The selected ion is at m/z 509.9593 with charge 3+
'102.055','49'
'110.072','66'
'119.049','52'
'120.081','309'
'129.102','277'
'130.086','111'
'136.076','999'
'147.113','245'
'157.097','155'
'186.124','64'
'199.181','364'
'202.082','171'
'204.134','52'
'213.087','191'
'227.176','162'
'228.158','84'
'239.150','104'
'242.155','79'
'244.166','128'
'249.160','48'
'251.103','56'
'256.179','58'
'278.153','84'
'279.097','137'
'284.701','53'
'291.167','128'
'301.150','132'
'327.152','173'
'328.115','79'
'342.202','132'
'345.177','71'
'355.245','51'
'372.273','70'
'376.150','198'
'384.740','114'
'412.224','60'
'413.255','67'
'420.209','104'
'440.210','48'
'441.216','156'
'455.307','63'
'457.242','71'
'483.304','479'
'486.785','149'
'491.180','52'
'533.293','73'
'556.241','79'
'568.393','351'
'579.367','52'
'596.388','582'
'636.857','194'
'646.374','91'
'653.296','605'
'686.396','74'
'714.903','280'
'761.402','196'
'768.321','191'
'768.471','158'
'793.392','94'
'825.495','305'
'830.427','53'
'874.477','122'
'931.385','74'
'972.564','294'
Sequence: VGVSNVFGPGTRIPK, probability 0.99
Elemental formula: C69H114N20O19; Precursor error: -0.5 ppm; Intensity explained: 36%; Cleavages seen: 9 of 14; Organism: Homo sapiens; Stretches of unproven order: S4-N5, P9-I13
Ion assignments: 120.081 (imm. F); 129.102 (a2); 130.086 (y1-NH3); 147.113 (y1); 157.097 (b2); 244.166 (y2); 301.150 (internal-VSN); 384.740 (y7 2+); 413.255 (y8 2+); 440.210 (b5-NH3); 457.242 (b5); 486.785 (y9 2+); 596.388 (y5-H2O); 636.857 (y12 2+); 686.396 (y13 2+); 714.903 (y14 2+); 768.471 (y7); 825.495 (y8); 972.564 (y9)
Probable second peptide in the scan: VRVQLYDPDYMK/3 at m/z 509.59, with 256.179 (b2); 278.153 (y2); 355.245 (b3); 441.216 (y3); 483.304 (b4); 556.241 (y4); 653.296 (y5); 768.321 (y6); 874.477 (b7); 931.385 (y7)

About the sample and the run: Species: Homo sapiens. Experimental condition: method: Q Exactive, LC-MS/MS. Fragmentation: HCD.